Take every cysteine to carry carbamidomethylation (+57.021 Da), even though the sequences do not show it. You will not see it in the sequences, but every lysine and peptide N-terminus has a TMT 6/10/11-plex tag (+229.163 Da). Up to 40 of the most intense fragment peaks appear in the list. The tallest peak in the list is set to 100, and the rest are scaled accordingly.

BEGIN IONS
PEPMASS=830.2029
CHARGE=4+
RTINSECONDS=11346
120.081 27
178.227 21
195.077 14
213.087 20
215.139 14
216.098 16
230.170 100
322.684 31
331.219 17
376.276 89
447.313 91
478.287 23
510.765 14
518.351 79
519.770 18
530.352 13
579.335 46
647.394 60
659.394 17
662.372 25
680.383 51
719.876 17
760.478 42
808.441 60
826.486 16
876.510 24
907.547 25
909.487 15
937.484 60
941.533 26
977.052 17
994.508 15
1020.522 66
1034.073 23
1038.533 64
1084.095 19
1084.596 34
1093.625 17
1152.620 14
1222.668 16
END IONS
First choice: TFTTQETITNAETAKEWFLEAAK [almost certain]
Mods: only the fixed ones; Calculated mass: 3316.7800 Da; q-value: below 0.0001
Ions assigned:
m/z 120.08: immonium F
m/z 215.14: int TI
m/z 216.10: int TN
m/z 230.17: whole tag
m/z 331.22: b_1
m/z 376.28: y_1
m/z 447.31: y_2
m/z 478.29: b_2
m/z 518.35: y_3
m/z 530.35: int TAK
m/z 579.34: b_3
m/z 647.39: y_4
m/z 659.39: int ETAK
m/z 662.37: b_4-H2O
m/z 680.38: b_4
m/z 760.48: y_5
m/z 808.44: b_5
m/z 876.51: y_11 2+
m/z 907.55: y_6
m/z 909.49: a_6
m/z 937.48: b_6
m/z 1020.52: b_7-H2O
m/z 1038.53: b_7
m/z 1084.10: y_15 2+
m/z 1084.60: y_15 2+ isotope
m/z 1093.63: y_7
m/z 1222.67: y_8

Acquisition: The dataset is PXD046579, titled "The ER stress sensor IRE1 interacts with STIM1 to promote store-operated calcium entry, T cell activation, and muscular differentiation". Origin (species): Mus musculus. Lysis, trypsin digestion, TMT labelling, pooling, Fe-NTA phosphopeptide enrichment; nanoLC C18 180 min gradient on Orbitrap Fusion Lumos, DDA with HCD MS2 in Orbitrap. Digest: trypsin. The instrument was Orbitrap Fusion Lumos, and the fragmentation method was HCD.